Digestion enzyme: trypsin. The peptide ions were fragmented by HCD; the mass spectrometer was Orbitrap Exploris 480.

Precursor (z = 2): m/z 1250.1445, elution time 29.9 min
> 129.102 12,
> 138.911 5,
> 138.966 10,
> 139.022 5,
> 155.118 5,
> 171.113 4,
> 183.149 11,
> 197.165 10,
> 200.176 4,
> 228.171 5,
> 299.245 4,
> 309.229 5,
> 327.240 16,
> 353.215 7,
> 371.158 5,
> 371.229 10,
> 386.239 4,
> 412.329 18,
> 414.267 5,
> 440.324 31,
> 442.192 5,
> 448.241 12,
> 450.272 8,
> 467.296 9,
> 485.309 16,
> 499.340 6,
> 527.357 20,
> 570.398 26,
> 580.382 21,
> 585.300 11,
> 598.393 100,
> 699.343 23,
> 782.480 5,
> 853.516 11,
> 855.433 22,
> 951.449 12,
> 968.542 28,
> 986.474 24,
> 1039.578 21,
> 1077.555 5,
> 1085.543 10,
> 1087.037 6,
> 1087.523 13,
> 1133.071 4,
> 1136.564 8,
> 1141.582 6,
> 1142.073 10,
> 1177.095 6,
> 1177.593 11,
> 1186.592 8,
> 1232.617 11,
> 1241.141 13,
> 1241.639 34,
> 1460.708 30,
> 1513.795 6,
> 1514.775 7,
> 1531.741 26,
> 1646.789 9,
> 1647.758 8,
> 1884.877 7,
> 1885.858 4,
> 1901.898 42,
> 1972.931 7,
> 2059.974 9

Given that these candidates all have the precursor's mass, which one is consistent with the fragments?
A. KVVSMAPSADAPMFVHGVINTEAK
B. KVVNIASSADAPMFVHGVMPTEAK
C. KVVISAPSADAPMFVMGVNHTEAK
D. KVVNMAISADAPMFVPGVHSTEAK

Option C.

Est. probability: 0.99
Peak annotations: 129.10 -> y1-H2O, 200.18 -> a2, 228.17 -> b2, 299.25 -> a3, 309.23 -> b3-H2O, 327.24 -> b3, 371.16 -> internal-PSAD, 371.23 -> internal-VISA, 412.33 -> a4, 440.32 -> b4, 442.19 -> internal-PSADA, 448.24 -> y4, 527.36 -> b5, 570.40 -> a6, 580.38 -> b6-H2O, 585.30 -> y5, 598.39 -> b6, 699.34 -> y6, 782.48 -> b8, 853.52 -> b9, 855.43 -> y8, 951.45 -> y18(2+), 968.54 -> b10, 986.47 -> y9, 1039.58 -> b11, 1085.54 -> y10, 1087.04 -> y21(2+), 1136.56 -> y22(2+), 1141.58 -> b22(2+), 1177.10 -> b23(2+), 1177.59 -> b23(2+) 13C, 1232.62 -> y11, 1241.14 -> precursor-H2O(2+), 1241.64 -> precursor-NH3(2+), 1460.71 -> y13, 1531.74 -> y14, 1884.88 -> y18-NH3, 1901.90 -> y18, 1972.93 -> y19, 2059.97 -> y20